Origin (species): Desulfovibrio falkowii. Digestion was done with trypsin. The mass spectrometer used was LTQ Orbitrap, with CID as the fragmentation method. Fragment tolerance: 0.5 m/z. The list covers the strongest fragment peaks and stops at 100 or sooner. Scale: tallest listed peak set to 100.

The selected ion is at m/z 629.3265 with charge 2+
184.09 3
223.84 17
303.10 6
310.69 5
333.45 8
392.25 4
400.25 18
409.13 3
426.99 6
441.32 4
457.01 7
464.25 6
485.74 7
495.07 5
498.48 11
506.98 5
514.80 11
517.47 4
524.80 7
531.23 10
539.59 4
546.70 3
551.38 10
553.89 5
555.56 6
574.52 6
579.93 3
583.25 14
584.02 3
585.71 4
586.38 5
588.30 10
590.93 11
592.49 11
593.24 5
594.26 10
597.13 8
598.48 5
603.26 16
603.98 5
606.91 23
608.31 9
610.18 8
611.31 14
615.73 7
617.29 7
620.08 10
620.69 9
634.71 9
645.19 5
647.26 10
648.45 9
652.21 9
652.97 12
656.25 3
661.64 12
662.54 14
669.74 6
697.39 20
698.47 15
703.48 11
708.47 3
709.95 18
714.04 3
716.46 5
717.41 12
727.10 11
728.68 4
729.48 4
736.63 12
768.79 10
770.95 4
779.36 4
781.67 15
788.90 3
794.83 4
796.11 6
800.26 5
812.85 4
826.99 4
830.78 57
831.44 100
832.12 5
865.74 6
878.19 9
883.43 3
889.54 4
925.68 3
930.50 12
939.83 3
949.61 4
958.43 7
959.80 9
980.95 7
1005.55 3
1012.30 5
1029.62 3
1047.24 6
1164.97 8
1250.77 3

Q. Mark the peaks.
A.
531.23 → y(4)+
588.30 → y(5)+
717.41 → y(6)+
831.44 → y(7)+
930.50 → y(8)+
1029.62 → y(9)+
620.69 → p-H2O++

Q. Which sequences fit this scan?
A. EVVVNEGPTWK
Estimated confidence: 0.99

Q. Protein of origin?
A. Large ribosomal subunit protein uL22 (rplV, A0ABQ0E9N4), residues 73 to 83.

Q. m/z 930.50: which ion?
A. The identity of the m/z 930.50 peak is y(8)+: the last 8 residues (VNEGPTWK), charge 1+.